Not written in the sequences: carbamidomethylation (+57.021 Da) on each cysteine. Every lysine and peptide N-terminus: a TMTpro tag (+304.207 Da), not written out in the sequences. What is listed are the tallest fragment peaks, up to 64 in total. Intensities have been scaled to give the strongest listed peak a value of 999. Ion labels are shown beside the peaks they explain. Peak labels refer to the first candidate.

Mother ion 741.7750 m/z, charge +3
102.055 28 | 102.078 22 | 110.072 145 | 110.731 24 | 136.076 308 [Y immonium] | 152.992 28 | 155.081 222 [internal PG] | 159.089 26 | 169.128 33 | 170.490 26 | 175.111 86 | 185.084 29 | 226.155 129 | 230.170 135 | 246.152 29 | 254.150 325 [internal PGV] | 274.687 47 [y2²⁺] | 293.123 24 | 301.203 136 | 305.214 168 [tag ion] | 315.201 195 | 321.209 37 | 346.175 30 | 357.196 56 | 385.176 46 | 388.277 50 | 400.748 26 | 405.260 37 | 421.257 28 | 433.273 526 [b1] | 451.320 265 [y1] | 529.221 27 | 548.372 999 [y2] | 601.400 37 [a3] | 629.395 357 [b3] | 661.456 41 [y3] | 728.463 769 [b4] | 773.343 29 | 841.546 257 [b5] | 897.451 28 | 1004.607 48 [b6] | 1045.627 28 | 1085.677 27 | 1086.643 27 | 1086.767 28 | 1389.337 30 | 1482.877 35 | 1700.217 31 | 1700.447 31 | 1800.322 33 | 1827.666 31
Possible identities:
1. QPVVIYSSPGVMLPK 99%
Formula: C91[13C]14H173N19[15N]4O26S; Precursor error: +1.7 ppm; Bonds covered: 8 of 14; Protein match: Carnitine O-acetyltransferase (CRAT, P43155)

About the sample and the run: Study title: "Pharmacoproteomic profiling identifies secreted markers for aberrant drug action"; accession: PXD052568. The material is from Homo sapiens. Secretome or cell samples prepared by SP3 with trypsin/LysC digestion, TMT or TMTpro labelling, and high-pH reversed-phase fractionation. Nano-LC C18 (50 cm) separation, data-dependent HCD on Q Exactive or Orbitrap Fusion Lumos. The peptides result from digestion with trypsin.